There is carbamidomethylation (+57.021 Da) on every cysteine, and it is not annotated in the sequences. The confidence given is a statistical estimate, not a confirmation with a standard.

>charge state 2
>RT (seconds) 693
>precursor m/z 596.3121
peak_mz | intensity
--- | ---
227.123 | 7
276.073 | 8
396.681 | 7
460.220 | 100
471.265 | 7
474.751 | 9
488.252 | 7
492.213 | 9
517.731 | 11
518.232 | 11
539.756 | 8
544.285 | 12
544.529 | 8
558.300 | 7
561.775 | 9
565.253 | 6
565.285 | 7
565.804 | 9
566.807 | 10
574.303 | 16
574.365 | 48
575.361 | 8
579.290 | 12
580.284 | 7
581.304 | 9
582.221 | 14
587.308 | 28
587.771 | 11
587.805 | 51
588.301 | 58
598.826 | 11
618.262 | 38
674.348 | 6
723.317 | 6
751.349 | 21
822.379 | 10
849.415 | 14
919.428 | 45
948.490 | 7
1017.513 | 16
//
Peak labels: 574.365 y5 | 849.415 y7 | 948.490 y8 | 474.751 y8 2+ | 618.262 b5 | 1017.513 b9 | 544.285 y9-NH3 2+ | 587.308 precursor-H2O 2+ | 587.805 precursor-NH3 2+ | 588.301 precursor-NH3 2+ iso1
Possible sequences:
#1 SRVCDLTGKR (highly likely, 90%)
Modified residues: only the fixed ones
Calculated monoisotopic mass: 1190.6190 Da
Mass error: -7.8 ppm
Matched intensity: 41%
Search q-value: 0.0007
Precursor neutral mass: 1190.610 Da

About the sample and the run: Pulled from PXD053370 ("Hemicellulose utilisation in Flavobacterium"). Sample: Flavobacterium sp. F52. Experimental condition: material: whole cells; medium: minimal A medium with glucose. Digestion was done with trypsin. What were the spectra measured on? Orbitrap Fusion.